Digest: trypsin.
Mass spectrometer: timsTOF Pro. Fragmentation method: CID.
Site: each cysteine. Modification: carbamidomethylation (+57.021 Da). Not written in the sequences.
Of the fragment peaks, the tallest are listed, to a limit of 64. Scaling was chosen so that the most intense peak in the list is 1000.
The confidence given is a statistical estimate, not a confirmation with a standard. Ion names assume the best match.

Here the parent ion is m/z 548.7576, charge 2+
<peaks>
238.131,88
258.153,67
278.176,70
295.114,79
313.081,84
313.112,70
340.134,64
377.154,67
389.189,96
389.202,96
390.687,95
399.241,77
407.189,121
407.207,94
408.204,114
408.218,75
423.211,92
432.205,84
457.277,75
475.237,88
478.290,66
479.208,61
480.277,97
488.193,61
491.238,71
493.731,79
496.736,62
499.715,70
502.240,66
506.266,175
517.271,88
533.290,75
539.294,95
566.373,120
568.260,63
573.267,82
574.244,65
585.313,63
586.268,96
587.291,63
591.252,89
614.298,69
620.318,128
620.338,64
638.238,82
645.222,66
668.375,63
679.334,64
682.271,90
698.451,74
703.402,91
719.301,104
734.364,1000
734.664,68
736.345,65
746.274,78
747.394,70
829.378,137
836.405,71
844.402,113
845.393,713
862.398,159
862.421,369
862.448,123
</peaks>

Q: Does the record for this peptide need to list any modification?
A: No, there is none to report.

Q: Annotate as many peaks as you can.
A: 407.189 is y3 +EMK, 506.266 is y4 +V, 620.318 is y5 +N, 734.364 is y6 +N, 862.398 is y7 +Q, 591.252 is b5, 389.189 is y3-H2O, 844.402 is y7-H2O, 845.393 is y7-NH3, 496.736 is y8-NH3++

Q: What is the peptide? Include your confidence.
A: SFQNNVEMK [confident, 99%]

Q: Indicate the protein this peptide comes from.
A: Zinc finger protein VAR3, chloroplastic (VAR3, Q8S9K3), residues 268 to 276 (shared; other genes: 3).

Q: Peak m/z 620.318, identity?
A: The peak at m/z 620.318 is the ion y5, which here means the last 5 residues (NVEMK), charge 1+.

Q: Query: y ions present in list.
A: y3, y4, y5, y6 and y7.